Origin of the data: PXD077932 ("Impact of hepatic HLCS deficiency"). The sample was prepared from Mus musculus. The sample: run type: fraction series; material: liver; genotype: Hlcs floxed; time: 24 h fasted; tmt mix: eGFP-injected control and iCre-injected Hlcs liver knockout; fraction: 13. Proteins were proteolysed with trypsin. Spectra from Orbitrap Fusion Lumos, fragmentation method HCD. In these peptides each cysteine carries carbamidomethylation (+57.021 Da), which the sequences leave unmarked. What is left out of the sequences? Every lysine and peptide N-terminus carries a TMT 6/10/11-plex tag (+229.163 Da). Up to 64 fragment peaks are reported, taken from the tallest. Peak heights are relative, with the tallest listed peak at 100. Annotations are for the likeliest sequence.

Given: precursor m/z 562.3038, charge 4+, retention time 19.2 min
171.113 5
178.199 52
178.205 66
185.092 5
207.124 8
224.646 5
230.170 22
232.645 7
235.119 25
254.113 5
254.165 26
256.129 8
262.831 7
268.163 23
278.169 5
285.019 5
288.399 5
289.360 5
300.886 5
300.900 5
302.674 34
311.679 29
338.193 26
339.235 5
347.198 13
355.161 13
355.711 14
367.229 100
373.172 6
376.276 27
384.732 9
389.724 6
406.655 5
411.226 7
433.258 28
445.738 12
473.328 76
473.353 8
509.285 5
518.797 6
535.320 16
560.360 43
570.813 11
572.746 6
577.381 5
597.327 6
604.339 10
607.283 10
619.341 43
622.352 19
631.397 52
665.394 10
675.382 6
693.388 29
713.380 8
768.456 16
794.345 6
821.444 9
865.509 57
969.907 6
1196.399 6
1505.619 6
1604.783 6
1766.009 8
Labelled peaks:
376.28: y1 +K
473.33: y2 +P
560.36: y3 +S
631.40: y4 +A
768.46: y5 +H
384.73: y5++
865.51: y6 +P
433.26: y6++
570.81: y9++ +SST
619.34: y10++ +P
713.38: y12++ +ST
367.23: b1 +H
232.65: b2++ +P
535.32: b3 +A
268.16: b3++
622.35: b4 +S
311.68: b4++
693.39: b5 +A
347.20: b5++
821.44: b6 +Q
411.23: b6++
604.34: b4-H2O
302.67: b4-H2O++
675.38: b5-H2O
338.19: b5-H2O++
445.74: b7-H2O++
339.24: a1
665.39: a5
185.09: int PS
207.12: int PH-CO
235.12: int PH
256.13: int PAS
373.17: int STPS
607.28: int PSSTPH
230.17: intact tag
Best match: HPASAQSTPSSTPHASPK
How sure: 0.99
Formula: C91[13C]8H158N26[15N]2O31
Precursor error: +0.2 ppm
Matched intensity: 72%
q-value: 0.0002
Neutral mass: 2245.186 Da
Order taken from the database: S7-T8, S10-T12